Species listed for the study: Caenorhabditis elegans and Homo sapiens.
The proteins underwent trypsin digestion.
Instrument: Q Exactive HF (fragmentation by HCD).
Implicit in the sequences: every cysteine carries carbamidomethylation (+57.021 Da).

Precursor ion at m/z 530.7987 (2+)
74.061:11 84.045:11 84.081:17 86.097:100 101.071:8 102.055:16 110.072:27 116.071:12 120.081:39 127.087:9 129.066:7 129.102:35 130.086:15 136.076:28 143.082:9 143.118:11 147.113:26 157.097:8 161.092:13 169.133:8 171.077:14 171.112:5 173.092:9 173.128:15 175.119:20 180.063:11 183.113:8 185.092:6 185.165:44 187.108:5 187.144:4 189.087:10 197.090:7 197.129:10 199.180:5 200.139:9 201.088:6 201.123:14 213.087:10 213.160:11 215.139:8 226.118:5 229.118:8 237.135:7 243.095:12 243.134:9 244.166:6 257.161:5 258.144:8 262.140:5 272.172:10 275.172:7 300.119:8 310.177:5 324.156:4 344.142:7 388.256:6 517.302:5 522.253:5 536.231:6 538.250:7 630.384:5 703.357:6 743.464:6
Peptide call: STELLEIQK, high, 99%
Modifications: none
Elemental formula: C46H81N11O17
Intensity explained: 41%
Bond coverage: 7 of 8
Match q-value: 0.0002
Measured neutral mass: 1059.583 Da
What each peak is: 147.113 is y1 | 275.172 is y2 | 388.256 is y3 | 517.302 is y4 | 630.384 is y5 | 743.464 is y6 | 189.087 is b2 | 129.102 is y1-18 | 130.086 is y1-17 | 257.161 is y2-18 | 258.144 is y2-17 | 171.077 is b2-18 | 300.119 is b3-18 | 161.092 is a2 | 74.061 is T immonium | 84.045 is E-18 immonium | 84.081 is K-17 immonium | 86.097 is L/I immonium | 101.071 is Q immonium | 102.055 is E immonium